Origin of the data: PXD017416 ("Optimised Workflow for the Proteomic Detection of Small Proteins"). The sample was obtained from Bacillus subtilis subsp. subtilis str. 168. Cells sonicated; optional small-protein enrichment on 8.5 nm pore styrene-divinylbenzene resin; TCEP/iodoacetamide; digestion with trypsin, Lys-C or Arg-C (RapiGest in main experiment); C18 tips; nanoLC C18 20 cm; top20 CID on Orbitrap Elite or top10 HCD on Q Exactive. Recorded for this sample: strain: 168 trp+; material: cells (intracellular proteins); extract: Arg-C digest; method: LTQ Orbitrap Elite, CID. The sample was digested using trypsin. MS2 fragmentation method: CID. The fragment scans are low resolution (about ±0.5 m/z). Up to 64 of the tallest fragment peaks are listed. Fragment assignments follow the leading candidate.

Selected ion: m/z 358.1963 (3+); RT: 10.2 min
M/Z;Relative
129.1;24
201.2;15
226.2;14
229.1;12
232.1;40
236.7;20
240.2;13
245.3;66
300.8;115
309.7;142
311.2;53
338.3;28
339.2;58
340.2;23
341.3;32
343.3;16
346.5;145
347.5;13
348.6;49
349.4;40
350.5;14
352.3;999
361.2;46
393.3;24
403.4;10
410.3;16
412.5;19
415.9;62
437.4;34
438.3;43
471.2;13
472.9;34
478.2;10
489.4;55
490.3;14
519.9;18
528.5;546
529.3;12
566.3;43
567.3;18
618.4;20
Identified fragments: {"232.1": "y2", "361.2": "y3", "489.4": "y4", "245.3": "y4 2+", "618.4": "y5", "309.7": "y5 2+", "415.9": "y7 2+", "472.9": "y8 2+", "300.8": "y5-H2O 2+", "339.2": "b3-NH3", "437.4": "b4-H2O", "566.3": "b5-H2O", "352.3": "p-H2O 3+", "490.3": "y4 isotope", "567.3": "b5-H2O isotope"}
Candidate: QNIVEKEGR (99%)
Mass error: -0.2 ppm
Matched intensity: 59%
Taxon: Bacillus subtilis
Neutral mass: 1071.567 Da
Stretches of unproven order: I3-V4, G8-R9